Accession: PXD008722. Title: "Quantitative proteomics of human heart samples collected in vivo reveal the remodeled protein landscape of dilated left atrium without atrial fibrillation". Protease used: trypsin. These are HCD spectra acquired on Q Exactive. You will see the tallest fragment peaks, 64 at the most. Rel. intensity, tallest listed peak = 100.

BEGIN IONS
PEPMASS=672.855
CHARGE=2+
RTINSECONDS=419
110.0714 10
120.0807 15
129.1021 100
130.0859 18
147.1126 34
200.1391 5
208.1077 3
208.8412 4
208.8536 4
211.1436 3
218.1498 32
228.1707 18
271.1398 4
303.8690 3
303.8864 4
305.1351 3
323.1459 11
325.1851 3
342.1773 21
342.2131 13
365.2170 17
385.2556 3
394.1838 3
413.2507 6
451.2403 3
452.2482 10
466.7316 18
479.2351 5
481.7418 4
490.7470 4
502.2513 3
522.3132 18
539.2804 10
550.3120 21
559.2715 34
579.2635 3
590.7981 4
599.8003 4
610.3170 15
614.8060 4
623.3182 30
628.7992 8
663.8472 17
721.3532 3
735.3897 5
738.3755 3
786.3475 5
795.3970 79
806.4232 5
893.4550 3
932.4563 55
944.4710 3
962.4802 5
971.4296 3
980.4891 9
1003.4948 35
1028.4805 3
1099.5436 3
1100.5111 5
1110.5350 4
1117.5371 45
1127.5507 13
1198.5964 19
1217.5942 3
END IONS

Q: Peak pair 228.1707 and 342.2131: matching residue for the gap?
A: The gap equals 114.0424 and corresponds to asparagine (N), which has a residue mass of 114.0429.

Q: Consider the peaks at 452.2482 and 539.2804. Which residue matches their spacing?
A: The peaks are 87.0322 apart, matching serine (S) with residue mass 87.0320.

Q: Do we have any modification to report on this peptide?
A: No, none to report.

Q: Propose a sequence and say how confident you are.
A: VKNAHGQASSFAK, very high, 99%

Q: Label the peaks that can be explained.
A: 110.07 immonium H, 120.08 immonium F, 129.10 y1-H2O, 130.09 y1-NH3, 147.11 y1, 200.14 y2-H2O, 211.14 b2-NH3, 218.15 y2, 228.17 b2, 323.15 int(NAH), 325.19 b3-NH3, 342.21 b3, 365.22 y3, 385.26 a4, 394.18 int(AHGQ), 413.25 b4, 451.24 int(KNAH), 452.25 y4, 466.73 y9^2, 481.74 b10-H2O^2, 490.75 b10^2, 502.25 y10^2, 522.31 a5, 539.28 y5, 550.31 b5, 559.27 y11^2, 590.80 b12-H2O^2, 599.80 b12^2, 610.32 y6, 614.81 y12-NH3^2, 623.32 y12^2, 663.85 parent-H2O^2, 721.35 y7-NH3, 735.39 b7, 738.38 y7, 795.40 y8, 806.42 b8, 893.46 b9, 932.46 y9, 962.48 b10-H2O, 980.49 b10, 1003.49 y10, 1100.51 y11-NH3, 1110.54 b11-NH3, 1117.54 y11, 1127.55 b11, 1198.60 b12

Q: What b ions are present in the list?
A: b2, b3, b4, b5, b7, b8, b9, b10, b11 and b12.

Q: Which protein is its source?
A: Myomesin-3 (MYOM3, Q5VTT5), residues 232 to 244.

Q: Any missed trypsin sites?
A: 1 in total, after K2.

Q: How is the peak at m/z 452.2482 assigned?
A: m/z 452.2482 represents y4, namely the last 4 residues (SFAK), charge 1+.